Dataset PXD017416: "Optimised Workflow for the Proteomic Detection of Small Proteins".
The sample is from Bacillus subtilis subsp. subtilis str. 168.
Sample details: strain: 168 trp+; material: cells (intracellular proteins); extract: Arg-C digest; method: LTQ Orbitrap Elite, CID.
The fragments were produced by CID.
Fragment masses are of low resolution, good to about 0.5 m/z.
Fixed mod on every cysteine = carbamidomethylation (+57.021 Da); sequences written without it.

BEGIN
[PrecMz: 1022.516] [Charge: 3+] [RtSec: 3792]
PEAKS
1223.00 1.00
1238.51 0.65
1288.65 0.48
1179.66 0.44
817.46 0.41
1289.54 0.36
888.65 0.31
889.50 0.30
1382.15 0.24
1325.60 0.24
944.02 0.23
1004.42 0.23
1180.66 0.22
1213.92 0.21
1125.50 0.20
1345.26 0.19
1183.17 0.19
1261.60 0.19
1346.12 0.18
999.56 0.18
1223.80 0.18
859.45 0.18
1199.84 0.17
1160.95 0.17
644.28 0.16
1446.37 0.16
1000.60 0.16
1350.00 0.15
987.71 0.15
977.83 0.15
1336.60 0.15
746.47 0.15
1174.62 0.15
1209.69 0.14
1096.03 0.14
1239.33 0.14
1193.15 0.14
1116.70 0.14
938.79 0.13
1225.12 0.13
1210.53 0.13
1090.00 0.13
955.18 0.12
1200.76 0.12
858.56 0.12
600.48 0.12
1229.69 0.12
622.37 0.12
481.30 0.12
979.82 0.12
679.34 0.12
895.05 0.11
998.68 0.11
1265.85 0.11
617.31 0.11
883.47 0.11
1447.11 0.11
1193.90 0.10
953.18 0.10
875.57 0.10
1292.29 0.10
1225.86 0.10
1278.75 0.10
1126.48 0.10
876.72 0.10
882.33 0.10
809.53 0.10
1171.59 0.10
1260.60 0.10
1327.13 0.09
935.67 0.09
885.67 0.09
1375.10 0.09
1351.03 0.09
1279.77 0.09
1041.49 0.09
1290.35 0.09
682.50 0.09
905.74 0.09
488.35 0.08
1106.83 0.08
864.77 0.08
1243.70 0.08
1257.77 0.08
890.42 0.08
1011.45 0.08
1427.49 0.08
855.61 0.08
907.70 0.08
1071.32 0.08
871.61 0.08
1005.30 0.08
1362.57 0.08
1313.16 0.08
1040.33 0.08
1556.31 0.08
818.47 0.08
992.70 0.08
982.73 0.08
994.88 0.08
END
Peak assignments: {"488.35": "y4", "617.31": "y5", "622.37": "b6", "746.47": "y6", "817.46": "y7", "818.47": "y7 isotope", "871.61": "y8-NH3", "875.57": "b9", "888.65": "y8", "938.79": "y17++", "944.02": "b19++", "1160.95": "b23++", "1179.66": "y10", "1180.66": "y10 isotope", "1223.00": "y23++", "1225.12": "b24++", "1229.69": "b13-H2O", "1278.75": "y11", "1279.77": "y11 isotope", "1288.65": "y24++", "1345.26": "y25++", "1446.37": "b28++"}
Top hit: AAAYNMPGVTVDGKDILAVYQAAEEAIER
Estimated confidence: 99%
Lower-ranked matches: none in contention
Modified residues: none; Chemical formula: C134H213N35O45S; Monoisotopic mass: 3064.5176 Da; Intensity explained: 32%; Backbone bonds with an ion: 13 of 28; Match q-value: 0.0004; Protein: Acetoin:2,6-dichlorophenolindophenol oxidoreductase subunit alpha (acoA, O31404); Taxon: Bacillus subtilis; Observed mass: 3064.526 Da